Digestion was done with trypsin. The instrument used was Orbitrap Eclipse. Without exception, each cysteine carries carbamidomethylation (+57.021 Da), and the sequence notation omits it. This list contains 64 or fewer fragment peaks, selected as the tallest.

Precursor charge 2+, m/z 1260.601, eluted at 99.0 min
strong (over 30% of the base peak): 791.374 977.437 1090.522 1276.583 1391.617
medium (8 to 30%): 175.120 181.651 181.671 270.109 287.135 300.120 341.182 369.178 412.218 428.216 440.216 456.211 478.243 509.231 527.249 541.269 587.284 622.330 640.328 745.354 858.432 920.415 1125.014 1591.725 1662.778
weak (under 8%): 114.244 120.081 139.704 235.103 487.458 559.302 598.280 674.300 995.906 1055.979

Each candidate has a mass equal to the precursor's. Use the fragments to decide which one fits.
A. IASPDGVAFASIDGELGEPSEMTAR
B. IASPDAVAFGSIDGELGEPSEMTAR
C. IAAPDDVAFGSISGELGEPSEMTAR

A, sequence IASPDGVAFASIDGELGEPSEMTAR.

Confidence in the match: very high, 99%
Annotation: y7 = 791.374, y12 = 1276.583, y9 = 977.437, y13 = 1391.617, y10 = 1090.522, internal PDGV = 369.178, y8 = 920.415, internal PDGVA = 440.216, y15 = 1591.725, y16 = 1662.778, internal PDG = 270.109, b7-18 = 622.330, internal PDGVAF = 587.284, b9 = 858.432, y4 = 478.243, b7 = 640.328, internal SPD = 300.120, y22^2 = 1125.014, y1 = 175.120, b6 = 541.269, imm(F) = 120.081